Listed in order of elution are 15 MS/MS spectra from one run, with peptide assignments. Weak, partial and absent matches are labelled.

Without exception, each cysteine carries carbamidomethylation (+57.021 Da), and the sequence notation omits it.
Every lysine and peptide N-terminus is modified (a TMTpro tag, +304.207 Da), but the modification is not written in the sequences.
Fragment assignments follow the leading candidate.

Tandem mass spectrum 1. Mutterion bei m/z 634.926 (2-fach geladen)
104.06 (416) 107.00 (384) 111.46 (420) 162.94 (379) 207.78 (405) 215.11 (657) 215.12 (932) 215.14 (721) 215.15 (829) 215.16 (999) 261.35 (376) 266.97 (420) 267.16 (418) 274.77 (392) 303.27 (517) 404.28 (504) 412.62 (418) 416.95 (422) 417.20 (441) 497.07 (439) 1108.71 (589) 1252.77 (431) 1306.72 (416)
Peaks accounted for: none
Leading candidate: none found

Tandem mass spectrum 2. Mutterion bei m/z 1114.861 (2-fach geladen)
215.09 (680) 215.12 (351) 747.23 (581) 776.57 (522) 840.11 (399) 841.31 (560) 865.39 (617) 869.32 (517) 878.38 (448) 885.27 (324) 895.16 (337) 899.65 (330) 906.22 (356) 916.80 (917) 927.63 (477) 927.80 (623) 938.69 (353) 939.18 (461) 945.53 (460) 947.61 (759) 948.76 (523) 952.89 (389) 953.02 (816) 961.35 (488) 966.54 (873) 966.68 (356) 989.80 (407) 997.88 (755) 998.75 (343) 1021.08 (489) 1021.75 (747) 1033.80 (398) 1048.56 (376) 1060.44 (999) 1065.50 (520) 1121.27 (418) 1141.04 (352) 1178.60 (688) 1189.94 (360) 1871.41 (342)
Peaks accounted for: none
Leading candidate: no peptide assigned

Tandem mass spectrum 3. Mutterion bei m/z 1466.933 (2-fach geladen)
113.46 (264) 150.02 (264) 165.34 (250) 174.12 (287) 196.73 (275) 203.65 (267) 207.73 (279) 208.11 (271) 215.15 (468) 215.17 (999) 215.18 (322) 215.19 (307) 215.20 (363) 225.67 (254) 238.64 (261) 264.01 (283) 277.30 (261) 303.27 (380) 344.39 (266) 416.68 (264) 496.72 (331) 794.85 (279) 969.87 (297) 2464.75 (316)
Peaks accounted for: none
Leading candidate: none found

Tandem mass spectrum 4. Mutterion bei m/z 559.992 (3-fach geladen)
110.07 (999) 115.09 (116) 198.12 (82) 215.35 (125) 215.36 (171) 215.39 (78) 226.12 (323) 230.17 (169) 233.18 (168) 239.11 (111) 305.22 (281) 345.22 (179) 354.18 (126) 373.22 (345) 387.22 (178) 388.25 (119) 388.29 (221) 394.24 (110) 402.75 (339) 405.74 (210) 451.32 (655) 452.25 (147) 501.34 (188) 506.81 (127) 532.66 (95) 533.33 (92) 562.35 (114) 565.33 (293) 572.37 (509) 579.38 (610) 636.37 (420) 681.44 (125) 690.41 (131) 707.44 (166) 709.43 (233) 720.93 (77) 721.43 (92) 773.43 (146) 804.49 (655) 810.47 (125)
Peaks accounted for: 451.32: y1 +K; 579.38: y2 +Q; 707.44: y3 +Q; 804.49: y4 +P; 402.75: y4^2; 452.25: b1 +M(+15.99); 565.33: b2 +L; 636.37: b3 +A; 773.43: b4 +H; 387.22: b4^2; 562.35: y2-NH3; 690.41: y3-NH3; 394.24: y4-NH3^2; 501.34: b2-CH4SO; 572.37: b3-CH4SO; 709.43: b4-CH4SO; 198.12: PQ-CO internal; 226.12: PQ internal; 239.11: HT internal; 354.18: PQQ internal; 110.07: imm(H); 305.22: tag ion
Leading candidate: M(+15.99)LAHTPQQK
How sure: almost certain, 98%
Calculated mass: 1676.9529 Da | Explained intensity: 72% | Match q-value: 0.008 | Protein match: CCR4-NOT transcription complex subunit 1 (CNOT1, A5YKK6) | Taxon: Homo sapiens | Residues whose order the peaks leave open: none

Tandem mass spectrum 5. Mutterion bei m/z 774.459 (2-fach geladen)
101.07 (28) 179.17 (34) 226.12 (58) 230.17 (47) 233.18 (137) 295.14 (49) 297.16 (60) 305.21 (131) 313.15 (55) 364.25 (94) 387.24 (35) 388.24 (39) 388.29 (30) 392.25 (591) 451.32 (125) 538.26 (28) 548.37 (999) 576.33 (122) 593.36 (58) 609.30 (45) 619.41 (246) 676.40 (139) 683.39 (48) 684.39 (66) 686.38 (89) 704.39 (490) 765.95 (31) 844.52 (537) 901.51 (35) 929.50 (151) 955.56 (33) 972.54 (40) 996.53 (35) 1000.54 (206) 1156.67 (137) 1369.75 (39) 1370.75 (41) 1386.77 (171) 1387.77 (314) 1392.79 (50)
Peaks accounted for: 451.32: y1 +K; 548.37: y2 +P; 619.41: y3 +A; 844.52: y5 +PQ; 1156.67: y8 +PSQ; 392.25: b1 +S; 576.33: b3 +PS; 704.39: b4 +Q; 929.50: b6 +PQ; 1000.54: b7 +A; 955.56: y6-NH3; 686.38: b4-H2O; 364.25: a1; 676.40: a4; 901.51: a6; 972.54: a7; 765.95: p-NH3^2; 226.12: QP internal; 295.14: PSQ-H2O internal; 297.16: PQA internal; 313.15: PSQ internal; 538.26: PSQPQ internal; 609.30: PSQPQA internal; 101.07: imm(Q); 305.21: tag ion
Leading candidate: SPSQPQAPK
How sure: almost certain, 99%
Calculated mass: 1546.8964 Da | Explained intensity: 80% | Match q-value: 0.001 | Protein match: Hematopoietic SH2 domain-containing protein (HSH2D, Q96JZ2) | Taxon: Homo sapiens | Residues whose order the peaks leave open: P2-S3, P5-Q6

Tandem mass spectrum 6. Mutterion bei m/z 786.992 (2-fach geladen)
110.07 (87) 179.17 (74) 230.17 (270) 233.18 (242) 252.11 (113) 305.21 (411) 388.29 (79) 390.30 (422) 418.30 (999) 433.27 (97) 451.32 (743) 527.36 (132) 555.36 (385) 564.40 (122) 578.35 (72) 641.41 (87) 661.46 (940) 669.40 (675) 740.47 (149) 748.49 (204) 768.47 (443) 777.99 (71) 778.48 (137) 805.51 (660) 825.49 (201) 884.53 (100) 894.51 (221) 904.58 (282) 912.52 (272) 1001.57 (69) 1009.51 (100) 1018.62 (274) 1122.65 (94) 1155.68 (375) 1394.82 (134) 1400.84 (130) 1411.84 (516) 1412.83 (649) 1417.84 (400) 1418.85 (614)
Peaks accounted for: 451.32: y1 +K; 564.40: y2 +L; 661.46: y3 +P; 748.49: y4 +S; 805.51: y5 +G; 904.58: y6 +V; 1018.62: y7 +N; 1155.68: y8 +H; 578.35: y8^2; 418.30: b1 +I; 555.36: b2 +H; 669.40: b3 +N; 768.47: b4 +V; 825.49: b5 +G; 912.52: b6 +S; 1122.65: b8 +PL; 894.51: b6-H2O; 390.30: a1; 527.36: a2; 641.41: a3; 740.47: a4; 884.53: a6; 777.99: p-H2O^2; 778.48: p-NH3^2; 252.11: HN internal; 110.07: imm(H); 305.21: tag ion
Leading candidate: IHNVGSPLK
How sure: almost certain, 99%
Calculated mass: 1571.9645 Da | Explained intensity: 72% | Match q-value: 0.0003 | Protein match: DNA mismatch repair protein Msh6 (MSH6, P52701) | Taxon: Homo sapiens | Residues whose order the peaks leave open: none

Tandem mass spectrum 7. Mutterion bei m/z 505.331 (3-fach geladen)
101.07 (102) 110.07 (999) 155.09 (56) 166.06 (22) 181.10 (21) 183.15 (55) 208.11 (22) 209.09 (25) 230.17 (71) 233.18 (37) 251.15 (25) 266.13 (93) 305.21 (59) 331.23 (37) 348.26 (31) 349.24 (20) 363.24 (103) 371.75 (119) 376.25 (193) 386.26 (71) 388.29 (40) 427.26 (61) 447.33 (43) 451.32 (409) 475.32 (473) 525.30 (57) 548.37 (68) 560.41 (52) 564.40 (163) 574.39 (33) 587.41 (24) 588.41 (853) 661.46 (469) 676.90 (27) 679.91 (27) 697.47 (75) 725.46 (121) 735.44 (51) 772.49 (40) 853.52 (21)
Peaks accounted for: 451.32: y1 +K; 564.40: y2 +L; 661.46: y3 +P; 331.23: y3^2; 376.25: b1 +A; 475.32: b2 +V; 588.41: b3 +L; 725.46: b4 +H; 363.24: b4^2; 853.52: b5 +Q; 427.26: b5^2; 772.49: y4-NH3; 348.26: a1; 447.33: a2; 560.41: a3; 697.47: a4; 251.15: LH internal; 266.13: HQ internal; 101.07: imm(Q); 110.07: imm(H); 305.21: tag ion
Leading candidate: AVLHQPLK
How sure: almost certain, 99%
Calculated mass: 1512.9637 Da | Explained intensity: 84% | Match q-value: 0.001 | Protein match: Protein transport protein Sec24D (SEC24D, O94855) | Taxon: Homo sapiens | Residues whose order the peaks leave open: none

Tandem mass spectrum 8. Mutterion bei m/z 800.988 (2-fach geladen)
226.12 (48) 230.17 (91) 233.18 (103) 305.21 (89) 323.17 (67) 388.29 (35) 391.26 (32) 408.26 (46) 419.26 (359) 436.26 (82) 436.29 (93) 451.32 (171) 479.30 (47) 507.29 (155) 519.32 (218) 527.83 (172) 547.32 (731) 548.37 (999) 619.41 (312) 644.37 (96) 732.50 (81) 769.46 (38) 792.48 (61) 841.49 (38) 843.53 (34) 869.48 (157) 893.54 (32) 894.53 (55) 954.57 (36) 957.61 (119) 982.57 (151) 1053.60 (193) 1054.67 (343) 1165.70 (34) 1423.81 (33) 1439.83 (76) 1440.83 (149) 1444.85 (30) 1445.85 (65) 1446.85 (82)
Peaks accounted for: 451.32: y1 +K; 548.37: y2 +P; 619.41: y3 +A; 732.50: y4 +I; 957.61: y6 +PQ; 1054.67: y7 +P; 527.83: y7^2; 419.26: b1 +N; 547.32: b2 +Q; 644.37: b3 +P; 869.48: b5 +PQ; 982.57: b6 +I; 1053.60: b7 +A; 843.53: y5-NH3; 1165.70: y8-NH3; 391.26: a1; 519.32: a2; 841.49: a5; 954.57: a6; 792.48: p-NH3^2; 226.12: QP internal; 323.17: QPP internal; 436.26: PPQI internal; 507.29: PPQIA internal; 305.21: tag ion
Leading candidate: NQPPQIAPK
How sure: almost certain, 99%
Calculated mass: 1599.9594 Da | Explained intensity: 83% | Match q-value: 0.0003 | Protein match: Eukaryotic translation initiation factor 4 gamma 1 (EIF4G1, Q04637) | Taxon: Homo sapiens | Residues whose order the peaks leave open: P4-Q5

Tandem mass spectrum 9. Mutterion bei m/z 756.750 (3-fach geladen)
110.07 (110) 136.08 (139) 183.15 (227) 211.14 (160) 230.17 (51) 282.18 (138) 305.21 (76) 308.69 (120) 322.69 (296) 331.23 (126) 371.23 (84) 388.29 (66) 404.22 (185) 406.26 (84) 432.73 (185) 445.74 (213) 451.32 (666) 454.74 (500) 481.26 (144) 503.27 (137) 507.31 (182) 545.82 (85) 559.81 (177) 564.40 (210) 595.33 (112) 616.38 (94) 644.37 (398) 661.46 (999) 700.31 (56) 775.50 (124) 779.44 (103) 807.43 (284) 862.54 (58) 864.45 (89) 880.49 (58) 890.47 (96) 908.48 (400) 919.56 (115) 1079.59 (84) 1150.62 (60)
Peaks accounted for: 451.32: y1 +K; 564.40: y2 +L; 661.46: y3 +P; 331.23: y3^2; 775.50: y4 +N; 862.54: y5 +S; 919.56: y6 +G; 1079.59: y7 +C; 1150.62: y8 +A; 406.26: b1 +T; 507.31: b2 +T; 644.37: b3 +H; 322.69: b3^2; 807.43: b4 +Y; 404.22: b4^2; 908.48: b5 +T; 454.74: b5^2; 503.27: b6^2 +P; 559.81: b7^2 +L; 595.33: b8^2 +A; 890.47: b5-H2O; 445.74: b5-H2O^2; 616.38: a3; 779.44: a4; 880.49: a5; 183.15: PL-CO internal; 211.14: PL internal; 282.18: PLA internal; 110.07: imm(H); 136.08: imm(Y); 305.21: tag ion
Leading candidate: TTHYTPLACGSNPLK
How sure: almost certain, 99%
Calculated mass: 2267.2229 Da | Explained intensity: 88% | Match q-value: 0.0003 | Protein match: H/ACA ribonucleoprotein complex subunit DKC1 (DKC1, O60832) | Taxon: Homo sapiens | Residues whose order the peaks leave open: none

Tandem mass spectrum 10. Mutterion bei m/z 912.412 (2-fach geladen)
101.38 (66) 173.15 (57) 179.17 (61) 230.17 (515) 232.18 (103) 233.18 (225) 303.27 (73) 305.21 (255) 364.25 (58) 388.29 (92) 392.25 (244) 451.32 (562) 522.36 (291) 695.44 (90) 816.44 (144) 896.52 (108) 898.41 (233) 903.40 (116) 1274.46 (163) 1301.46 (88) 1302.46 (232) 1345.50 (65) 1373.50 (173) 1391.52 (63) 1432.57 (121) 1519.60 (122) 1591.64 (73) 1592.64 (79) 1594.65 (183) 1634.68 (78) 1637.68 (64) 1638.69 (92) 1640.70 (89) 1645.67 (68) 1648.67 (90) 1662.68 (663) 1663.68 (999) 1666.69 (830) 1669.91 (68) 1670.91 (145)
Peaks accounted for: none
Leading candidate: no confident match

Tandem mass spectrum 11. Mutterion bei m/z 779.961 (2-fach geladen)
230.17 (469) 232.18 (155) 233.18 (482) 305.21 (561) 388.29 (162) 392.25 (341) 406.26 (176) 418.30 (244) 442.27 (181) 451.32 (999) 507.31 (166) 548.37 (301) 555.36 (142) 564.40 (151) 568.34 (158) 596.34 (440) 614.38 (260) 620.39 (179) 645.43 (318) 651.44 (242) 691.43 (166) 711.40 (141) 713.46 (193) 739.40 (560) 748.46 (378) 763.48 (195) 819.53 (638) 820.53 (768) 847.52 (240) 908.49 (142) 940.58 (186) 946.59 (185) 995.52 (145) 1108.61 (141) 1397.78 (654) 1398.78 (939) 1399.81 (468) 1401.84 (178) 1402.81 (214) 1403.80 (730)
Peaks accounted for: none
Leading candidate: no reliable match

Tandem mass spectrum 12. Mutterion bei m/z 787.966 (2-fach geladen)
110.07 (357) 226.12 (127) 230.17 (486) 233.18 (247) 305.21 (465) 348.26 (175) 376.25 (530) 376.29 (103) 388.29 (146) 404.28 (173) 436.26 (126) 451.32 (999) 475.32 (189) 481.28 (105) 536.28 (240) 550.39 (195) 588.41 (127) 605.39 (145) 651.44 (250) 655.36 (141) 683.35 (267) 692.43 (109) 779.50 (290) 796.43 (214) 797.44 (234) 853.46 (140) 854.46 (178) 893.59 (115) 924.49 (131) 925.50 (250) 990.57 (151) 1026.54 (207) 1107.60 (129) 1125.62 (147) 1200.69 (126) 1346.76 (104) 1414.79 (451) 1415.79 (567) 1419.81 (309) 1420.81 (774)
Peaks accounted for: 451.32: y1 +K; 550.39: y2 +V; 651.44: y3 +T; 779.50: y5 +GA; 376.25: b1 +A; 536.28: b2 +C; 683.35: b3 +F; 796.43: b4 +L; 853.46: b5 +G; 924.49: b6 +A; 348.26: a1; 655.36: a3; 305.21: tag ion
Leading candidate: ACFLGATVK
How sure: almost certain, 99%
Calculated mass: 1573.9147 Da | Explained intensity: 39% | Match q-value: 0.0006 | Protein match: L-2-hydroxyglutarate dehydrogenase, mitochondrial (L2HGDH, Q9H9P8) | Taxon: Homo sapiens | Residues whose order the peaks leave open: none

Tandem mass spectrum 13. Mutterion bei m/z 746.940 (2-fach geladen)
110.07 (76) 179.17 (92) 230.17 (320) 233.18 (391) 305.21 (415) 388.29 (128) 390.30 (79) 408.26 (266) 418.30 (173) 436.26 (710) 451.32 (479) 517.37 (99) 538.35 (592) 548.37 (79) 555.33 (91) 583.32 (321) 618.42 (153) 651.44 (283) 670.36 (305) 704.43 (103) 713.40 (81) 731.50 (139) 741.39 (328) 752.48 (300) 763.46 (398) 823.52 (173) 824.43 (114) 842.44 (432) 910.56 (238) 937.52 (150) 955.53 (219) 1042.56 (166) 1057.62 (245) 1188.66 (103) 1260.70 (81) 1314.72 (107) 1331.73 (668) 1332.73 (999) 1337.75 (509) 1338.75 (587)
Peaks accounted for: none
Leading candidate: unassigned

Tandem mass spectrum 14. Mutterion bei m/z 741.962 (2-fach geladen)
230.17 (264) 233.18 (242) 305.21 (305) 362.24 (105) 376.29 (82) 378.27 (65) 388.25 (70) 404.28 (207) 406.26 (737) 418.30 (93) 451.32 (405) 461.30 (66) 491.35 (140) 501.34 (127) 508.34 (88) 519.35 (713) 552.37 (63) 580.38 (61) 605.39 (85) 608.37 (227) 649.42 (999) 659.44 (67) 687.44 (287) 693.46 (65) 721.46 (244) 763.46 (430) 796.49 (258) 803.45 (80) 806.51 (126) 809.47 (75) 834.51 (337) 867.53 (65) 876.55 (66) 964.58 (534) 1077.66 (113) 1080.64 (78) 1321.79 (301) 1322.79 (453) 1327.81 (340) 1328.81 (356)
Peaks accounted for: 451.32: y1 +K; 552.37: y2 +T; 649.42: y3 +P; 796.49: y4 +F; 867.53: y5 +A; 964.58: y6 +P; 1077.66: y7 +L; 406.26: b1 +T; 519.35: b2 +L; 687.44: b4 +PA; 834.51: b5 +F; 501.34: b2-H2O; 378.27: a1; 491.35: a2; 659.44: a4; 806.51: a5; 305.21: tag ion
Leading candidate: TLPAFPTK
How sure: almost certain, 99%
Calculated mass: 1481.9103 Da | Explained intensity: 57% | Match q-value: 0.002 | Protein match: FERM domain-containing protein 4B (FRMD4B, Q9Y2L6) | Taxon: Homo sapiens | Residues whose order the peaks leave open: none
Likely co-fragmented peptide: VGFLPSAGK, charge 2, m/z 742.46; its peaks: 461.30: b2; 508.34: y2; 608.37: b3; 721.46: b4; 763.46: y5; 876.55: y6; 1080.64: y8

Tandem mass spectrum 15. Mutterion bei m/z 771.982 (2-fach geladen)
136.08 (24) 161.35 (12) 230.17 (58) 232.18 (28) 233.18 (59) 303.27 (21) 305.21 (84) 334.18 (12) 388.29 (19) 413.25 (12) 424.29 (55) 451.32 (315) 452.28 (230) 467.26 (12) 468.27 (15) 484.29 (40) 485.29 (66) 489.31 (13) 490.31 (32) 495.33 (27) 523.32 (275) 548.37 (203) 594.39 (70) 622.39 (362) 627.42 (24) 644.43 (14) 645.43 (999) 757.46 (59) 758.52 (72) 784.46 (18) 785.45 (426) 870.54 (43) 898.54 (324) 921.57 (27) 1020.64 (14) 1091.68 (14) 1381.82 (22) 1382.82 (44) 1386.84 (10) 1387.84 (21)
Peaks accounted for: 451.32: y1 +K; 548.37: y2 +P; 645.43: y3 +P; 758.52: y4 +L; 921.57: y5 +Y; 1020.64: y6 +V; 1091.68: y7 +A; 452.28: b1 +F; 523.32: b2 +A; 622.39: b3 +V; 785.45: b4 +Y; 898.54: b5 +L; 627.42: y3-H2O; 424.29: a1; 495.33: a2; 594.39: a3; 757.46: a4; 870.54: a5; 334.18: AVY internal; 136.08: imm(Y); 305.21: tag ion
Leading candidate: FAVYLPPK
How sure: almost certain, 99%
Calculated mass: 1541.9467 Da | Explained intensity: 88% | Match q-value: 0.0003 | Protein match: S-formylglutathione hydrolase (ESD, P10768) | Taxon: Homo sapiens | Residues whose order the peaks leave open: none

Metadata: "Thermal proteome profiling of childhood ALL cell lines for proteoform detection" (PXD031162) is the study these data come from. Source species: Homo sapiens. Recorded for this sample: material: cells; health: childhood B cell precursor acute lymphoblastic leukemia; extract: soluble protein after heat treatment; fraction: 57. Proteolysis was carried out with trypsin. The instrument in this experiment was Q Exactive HF; ions were fragmented by HCD.